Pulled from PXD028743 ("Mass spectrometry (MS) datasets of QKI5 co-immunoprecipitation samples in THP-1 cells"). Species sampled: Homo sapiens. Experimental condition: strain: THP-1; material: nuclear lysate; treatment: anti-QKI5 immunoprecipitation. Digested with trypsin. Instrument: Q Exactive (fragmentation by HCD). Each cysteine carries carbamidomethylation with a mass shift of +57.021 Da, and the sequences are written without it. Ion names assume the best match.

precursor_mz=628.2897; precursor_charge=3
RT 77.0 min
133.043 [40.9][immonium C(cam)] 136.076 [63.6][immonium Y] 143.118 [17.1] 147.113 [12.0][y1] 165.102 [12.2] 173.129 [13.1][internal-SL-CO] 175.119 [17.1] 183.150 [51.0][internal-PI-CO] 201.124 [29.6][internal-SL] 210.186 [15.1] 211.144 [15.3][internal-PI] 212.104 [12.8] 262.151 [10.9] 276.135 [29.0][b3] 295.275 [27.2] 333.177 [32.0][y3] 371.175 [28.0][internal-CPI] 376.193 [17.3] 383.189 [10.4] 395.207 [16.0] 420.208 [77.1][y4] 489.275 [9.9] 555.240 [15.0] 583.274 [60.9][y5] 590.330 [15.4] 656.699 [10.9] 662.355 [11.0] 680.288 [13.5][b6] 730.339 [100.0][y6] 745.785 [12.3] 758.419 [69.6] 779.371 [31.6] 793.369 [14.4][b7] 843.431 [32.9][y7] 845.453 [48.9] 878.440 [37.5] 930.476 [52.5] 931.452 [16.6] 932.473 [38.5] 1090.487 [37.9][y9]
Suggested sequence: AGFFCPICSLFYSGEK, probability 0.99
Elemental formula: C87H123N19O24S2 | Error: +2.3 ppm | Explained intensity: 55% | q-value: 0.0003 | Protein match: Zinc finger protein 638 (ZNF638, Q14966) | Position in protein: 1926-1941 | Organism: Homo sapiens | Neutral mass: 1881.847 Da | Residues the ladder does not order: A1-F3, F4-P6, C8-S9, G14-E15